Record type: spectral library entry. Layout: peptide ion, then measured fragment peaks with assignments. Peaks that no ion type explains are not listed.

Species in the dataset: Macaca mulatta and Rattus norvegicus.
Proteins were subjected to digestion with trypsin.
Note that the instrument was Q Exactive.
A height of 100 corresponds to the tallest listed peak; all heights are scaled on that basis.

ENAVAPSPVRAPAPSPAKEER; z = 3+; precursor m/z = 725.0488
-----
171.112; I=3 AV internal
175.118; I=11 y1
185.091; I=4 PS internal
216.097; I=4 a2
226.082; I=11 b2-18
240.133; I=6 APA internal
244.092; I=14 b2
297.118; I=23 b3-18
304.160; I=8 y2
315.129; I=32 b3
397.166; I=5 b4-17
457.237; I=4 y8^2
485.233; I=3 b5
729.390; I=5 y6
752.916; I=10 y14^2
796.428; I=5 y15^2
835.950; I=4 y16-18^2
836.445; I=6 y16-17^2
844.955; I=100 y16^2
871.965; I=3 y17-17^2
880.473; I=64 y17^2
913.469; I=6 y8
930.009; I=19 y18^2
965.531; I=11 y19^2
1081.566; I=6 y10
-----
Match probability: 99%

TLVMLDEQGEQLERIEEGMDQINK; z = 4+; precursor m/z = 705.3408
-----
215.139; I=100 b2
244.129; I=17 y2-17
261.156; I=51 y2
314.206; I=59 b3
360.157; I=19 MLD internal
374.240; I=18 y3
445.250; I=18 b4
502.300; I=17 y4
558.341; I=12 b5
617.324; I=28 y5
673.361; I=8 b6
731.356; I=20 y12^2
748.359; I=20 y6
787.894; I=43 y13^2
805.384; I=43 y7
843.413; I=28 y14-17^2
851.928; I=43 y14^2
916.448; I=24 y15^2
934.432; I=20 y8
935.957; I=10 y16-18^2
936.452; I=18 y16-17^2
944.958; I=54 y16^2
1000.483; I=10 y17-17^2
1027.488; I=8 b18-17^2
1073.500; I=16 y18^2
1131.020; I=10 y19^2
1131.525; I=20 y19^2 iso1
1187.556; I=10 y20^2
1188.063; I=16 y20^2 iso1
-----
Match probability: 90%

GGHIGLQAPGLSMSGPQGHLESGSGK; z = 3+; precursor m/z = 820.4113
-----
169.097; I=7 AP internal
171.113; I=8 IG internal
204.134; I=11 y2
224.114; I=8 a3
226.118; I=13 PQ internal
234.098; I=15 b3-18
242.149; I=10 LQ internal
251.149; I=7 HI internal
252.109; I=100 b3
291.166; I=8 y3
299.171; I=15 GLQ internal
348.188; I=12 y4
355.197; I=8 PGLS internal
365.191; I=29 b4
370.211; I=12 GLQA internal
422.212; I=22 b5
435.218; I=28 y5
507.302; I=11 a6
535.299; I=24 b6
548.771; I=17 y11^2
564.259; I=19 y6
577.282; I=19 y12^2
620.797; I=16 y13^2
662.323; I=7 PQGHLE internal
663.357; I=31 b7
677.348; I=24 y7
706.395; I=7 a8
729.835; I=9 y15^2
734.393; I=56 b8
814.400; I=22 y8
823.403; I=10 b18^2
854.406; I=10 y9-17
863.412; I=44 y18^2
871.427; I=38 y9
888.464; I=13 b10
898.930; I=14 y19^2
954.458; I=7 y20-17^2
999.487; I=8 y10
1001.551; I=10 b11
1048.011; I=10 y22^2
1048.522; I=16 y22^2 iso1
1070.566; I=7 b12-18
1088.589; I=12 b12
1096.536; I=28 y11
1153.557; I=33 y12
1240.592; I=36 y13
1306.660; I=10 b14
1371.627; I=11 y14
1458.666; I=17 y15
1725.823; I=29 y18
-----
Match probability: 99%